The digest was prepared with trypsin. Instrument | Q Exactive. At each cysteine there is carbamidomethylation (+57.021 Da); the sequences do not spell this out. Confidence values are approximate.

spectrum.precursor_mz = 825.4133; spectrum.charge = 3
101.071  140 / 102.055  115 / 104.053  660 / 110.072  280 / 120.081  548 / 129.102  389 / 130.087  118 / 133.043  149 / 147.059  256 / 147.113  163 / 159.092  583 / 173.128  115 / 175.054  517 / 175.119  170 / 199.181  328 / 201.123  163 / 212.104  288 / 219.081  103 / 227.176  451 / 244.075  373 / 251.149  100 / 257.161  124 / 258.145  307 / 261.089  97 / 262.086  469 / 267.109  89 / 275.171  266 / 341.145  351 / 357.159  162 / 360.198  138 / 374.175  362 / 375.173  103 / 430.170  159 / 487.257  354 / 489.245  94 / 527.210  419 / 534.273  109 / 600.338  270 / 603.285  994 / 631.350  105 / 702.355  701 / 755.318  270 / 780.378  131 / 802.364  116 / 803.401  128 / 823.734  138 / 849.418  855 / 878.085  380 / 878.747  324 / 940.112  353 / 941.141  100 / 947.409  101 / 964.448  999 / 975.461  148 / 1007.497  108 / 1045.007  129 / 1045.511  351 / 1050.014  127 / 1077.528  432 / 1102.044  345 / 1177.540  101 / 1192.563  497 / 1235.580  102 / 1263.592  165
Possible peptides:
  LLMELIGTPNEADLDFVNENAR (high, 99%)
Modifications: none
Chemical formula: C107H172N28O37S
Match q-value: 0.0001
Observed mass: 2473.218 Da
Order not fixed by the main ion series: M3-E4, I6-T8, P9-E11, N20-A21
Peak identities: 175.119 -> y1 | 360.198 -> y3 | 489.245 -> y4 | 603.285 -> y5 | 702.355 -> y6 | 849.418 -> y7 | 964.448 -> y8 | 1077.528 -> y9 | 1192.563 -> y10 | 1263.592 -> y11 | 802.364 -> y14++ | 227.176 -> b2 | 487.257 -> b4 | 600.338 -> b5 | 947.409 -> y8-NH3 | 1050.014 -> y19-H2O++ | 199.181 -> a2 | 212.104 -> PN internal | 261.089 -> ME internal | 341.145 -> PNE internal | 374.175 -> LME internal | 527.210 -> PNEAD internal | 102.055 -> Imm-E | 104.053 -> Imm-M | 120.081 -> Imm-F